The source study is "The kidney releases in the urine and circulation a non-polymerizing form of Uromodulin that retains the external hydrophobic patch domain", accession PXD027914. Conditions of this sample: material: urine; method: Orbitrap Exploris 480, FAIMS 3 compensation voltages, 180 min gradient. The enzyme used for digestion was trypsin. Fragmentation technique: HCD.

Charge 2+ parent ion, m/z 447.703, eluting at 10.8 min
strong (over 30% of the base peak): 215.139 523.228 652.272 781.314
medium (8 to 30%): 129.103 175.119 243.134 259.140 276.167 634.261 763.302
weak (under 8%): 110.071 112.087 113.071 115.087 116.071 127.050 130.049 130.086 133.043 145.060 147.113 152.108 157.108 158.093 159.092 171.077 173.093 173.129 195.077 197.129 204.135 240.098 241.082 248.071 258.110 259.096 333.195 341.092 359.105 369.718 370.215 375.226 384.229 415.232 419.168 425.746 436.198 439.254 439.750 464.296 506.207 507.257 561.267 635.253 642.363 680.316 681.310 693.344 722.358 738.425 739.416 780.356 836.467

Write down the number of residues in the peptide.
7 residues long.

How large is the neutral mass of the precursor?
By the relation M = (m/z − 1.00728) × 2, M is 893.391 Da.

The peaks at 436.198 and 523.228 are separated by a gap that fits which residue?
The step is 87.030; serine (S) has residue mass 87.032 and matches it.

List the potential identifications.
LEESC(cam)TR
ID confidence: very strong
Runners-up: none

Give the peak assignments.
immonium R-NH3 (112.087); immonium C(cam) (133.043); y1-H2O (157.108); y1-NH3 (158.093); y1 (175.119); a2 (215.139); b2 (243.134); int SC(cam) (248.071); y2-NH3 (259.140); y2 (276.167); y3-NH3 (419.168); y3 (436.198); y4-NH3 (506.207); y4 (523.228); y5-H2O (634.261); y5 (652.272); y6-H2O (763.302); y6 (781.314)

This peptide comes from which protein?
Complement C3 (C3, P01024), residues 1485 to 1491.

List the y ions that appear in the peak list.
y1, y2, y3, y4, y5 and y6.

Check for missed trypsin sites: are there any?
No.

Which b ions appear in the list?
b2.